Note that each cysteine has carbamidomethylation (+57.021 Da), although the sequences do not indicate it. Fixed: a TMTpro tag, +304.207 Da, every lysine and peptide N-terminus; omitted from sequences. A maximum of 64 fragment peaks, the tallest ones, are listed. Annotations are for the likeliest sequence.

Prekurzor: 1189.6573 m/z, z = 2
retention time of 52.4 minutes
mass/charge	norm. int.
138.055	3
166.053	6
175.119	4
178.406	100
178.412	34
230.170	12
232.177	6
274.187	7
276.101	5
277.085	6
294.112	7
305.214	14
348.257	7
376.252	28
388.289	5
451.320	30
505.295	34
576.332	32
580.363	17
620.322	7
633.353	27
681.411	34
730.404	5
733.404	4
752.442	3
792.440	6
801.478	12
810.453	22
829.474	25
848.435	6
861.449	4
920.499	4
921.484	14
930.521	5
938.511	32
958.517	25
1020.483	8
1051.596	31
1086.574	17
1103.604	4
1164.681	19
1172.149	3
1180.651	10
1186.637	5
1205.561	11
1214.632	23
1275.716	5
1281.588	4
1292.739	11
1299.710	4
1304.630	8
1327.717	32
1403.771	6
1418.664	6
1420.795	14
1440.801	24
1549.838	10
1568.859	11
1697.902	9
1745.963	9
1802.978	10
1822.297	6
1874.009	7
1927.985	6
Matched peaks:
305.21,whole tag
348.26,a1
376.25,b1
451.32,y1
505.30,b2
576.33,b3
580.36,y2
633.35,b4
681.41,y3
730.40,b5
792.44,y4-18
801.48,a6
810.45,y4
829.47,b6
920.50,y5-18
921.48,y5-17
930.52,a7
938.51,y5
958.52,b7
1051.60,y6
1086.57,b8
1164.68,y7
1180.65,parent-18^2
1186.64,a9
1214.63,b9
1275.72,y8-17
1292.74,y8
1327.72,b10
1403.77,y9-17
1420.80,y9
1440.80,b11
1549.84,y10
1568.86,b12
1697.90,b13
1745.96,y12
1802.98,y13
1874.01,y14
1927.99,b15
Sequence: AEAGPVEQQLLQETEK
Probability correct: 0.99
Modifications: only the fixed ones
Theoretical neutral mass: 2377.2986 Da
Error: +0.6 ppm
Intensity explained: 70%
Protein: A-kinase anchor protein 9 (AKAP9, Q99996)
Taxon: Homo sapiens

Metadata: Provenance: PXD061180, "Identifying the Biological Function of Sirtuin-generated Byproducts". Organism(s): Homo sapiens. Recorded for this sample: strain: HCT116; material: cell lysate; extract: soluble fraction after 48-58 °C heat gradient; multiplexed treatments: water control, O-acetyl-ADP-ribose, ADP-ribose, nicotinamide, NAD, AMP (1 mM each). The enzyme used for digestion was trypsin. For these measurements the instrument was Orbitrap Fusion Lumos and fragmentation was done by HCD.